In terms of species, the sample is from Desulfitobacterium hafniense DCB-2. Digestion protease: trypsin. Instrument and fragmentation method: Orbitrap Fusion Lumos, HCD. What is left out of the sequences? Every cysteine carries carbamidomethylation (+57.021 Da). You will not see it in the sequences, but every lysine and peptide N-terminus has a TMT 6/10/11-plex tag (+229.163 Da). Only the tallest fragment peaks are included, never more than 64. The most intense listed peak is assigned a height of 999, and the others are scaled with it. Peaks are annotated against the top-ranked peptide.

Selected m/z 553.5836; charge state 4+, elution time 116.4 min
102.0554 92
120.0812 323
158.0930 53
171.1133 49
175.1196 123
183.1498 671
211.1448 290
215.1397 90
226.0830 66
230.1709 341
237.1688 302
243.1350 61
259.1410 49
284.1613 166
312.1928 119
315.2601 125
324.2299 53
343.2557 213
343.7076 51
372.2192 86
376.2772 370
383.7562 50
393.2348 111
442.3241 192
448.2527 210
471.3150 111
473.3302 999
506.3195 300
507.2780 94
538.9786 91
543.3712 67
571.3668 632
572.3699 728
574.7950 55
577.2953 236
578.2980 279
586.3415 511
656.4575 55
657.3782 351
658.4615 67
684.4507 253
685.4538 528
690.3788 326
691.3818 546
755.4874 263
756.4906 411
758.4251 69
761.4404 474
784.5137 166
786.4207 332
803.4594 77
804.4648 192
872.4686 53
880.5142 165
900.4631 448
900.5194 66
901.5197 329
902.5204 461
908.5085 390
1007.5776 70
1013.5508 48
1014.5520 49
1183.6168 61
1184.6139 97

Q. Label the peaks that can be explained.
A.
102.0554: imm E
230.1709: whole tag
237.1688: y2^2
312.1928: int(PLT)
315.2601: a1
324.2299: int(LLP)
343.2557: b1
376.2772: y1
383.7562: y5-H2O^2
471.3150: b2
473.3302: y2
586.3415: b3
657.3782: b4
758.4251: a5
784.5137: y5
786.4207: b5
872.4686: a6
900.4631: b6
1013.5508: b7
1014.5520: b7 isotope
1183.6168: b9-H2O
1184.6139: b9-NH3

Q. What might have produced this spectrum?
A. IQDAENLSTLLPLTPK [99%]
Another precursor seems to contribute: LVEIAPILEATTR (3+), giving y1 175.1196, b2 442.3241, y4 448.2527, b3 571.3668, y5 577.2953, b4 684.4507, y6 690.3788, b5 755.4874, y7 803.4594, y8 900.5194